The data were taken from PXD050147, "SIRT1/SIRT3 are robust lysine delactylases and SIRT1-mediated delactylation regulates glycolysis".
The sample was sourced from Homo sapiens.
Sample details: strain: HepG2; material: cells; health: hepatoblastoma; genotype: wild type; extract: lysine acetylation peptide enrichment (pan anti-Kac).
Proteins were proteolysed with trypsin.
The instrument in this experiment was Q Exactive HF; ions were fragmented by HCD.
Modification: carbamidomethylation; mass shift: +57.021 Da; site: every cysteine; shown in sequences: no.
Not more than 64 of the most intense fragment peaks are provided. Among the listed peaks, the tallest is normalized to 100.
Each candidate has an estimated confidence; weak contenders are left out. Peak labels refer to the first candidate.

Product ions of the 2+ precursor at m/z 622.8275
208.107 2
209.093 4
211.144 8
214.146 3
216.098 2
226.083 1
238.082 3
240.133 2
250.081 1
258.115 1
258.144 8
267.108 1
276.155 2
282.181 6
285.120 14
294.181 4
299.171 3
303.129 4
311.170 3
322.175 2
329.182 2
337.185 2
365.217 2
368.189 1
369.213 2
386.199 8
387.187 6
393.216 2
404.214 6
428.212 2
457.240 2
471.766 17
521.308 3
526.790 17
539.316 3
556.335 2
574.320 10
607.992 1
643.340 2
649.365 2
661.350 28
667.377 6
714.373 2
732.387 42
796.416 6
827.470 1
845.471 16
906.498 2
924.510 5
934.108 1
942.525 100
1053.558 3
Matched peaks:
276.155,y2 +EK
404.214,y3 +Q
574.320,y4 +K[Acetyl]
661.350,y5 +S
732.387,y6 +A
845.471,y7 +L
942.525,y8 +P
471.766,y8++
303.129,b3 +SSQ
258.144,y2-H2O
386.199,y3-H2O
387.187,y3-NH3
643.340,y5-H2O
322.175,y5-H2O++
714.373,y6-H2O
924.510,y8-H2O
1053.558,y9-NH3
526.790,y9-H2O++
285.120,b3-H2O
211.144,int(PL)
216.098,int(SQ)
282.181,int(PLA)
299.171,int(K[Acetyl]Q)
311.170,int(ASK[Acetyl]-H2O)
329.182,int(ASK[Acetyl])
369.213,int(PLAS)
428.212,int(K[Acetyl]QE)
457.240,int(ASK[Acetyl]Q)
539.316,int(PLASK[Acetyl])
667.377,int(PLASK[Acetyl]Q)
Best hit: SSQPLASK[Acetyl]QEK
Confidence: 99%
Theoretical neutral mass: 1243.6408 Da; Error: -0.3 ppm; Bonds covered: 7 of 10; Source protein: High mobility group protein HMG-I/HMG-Y (HMGA1, P17096); Position in protein: 8-18; Observed mass: 1243.640 Da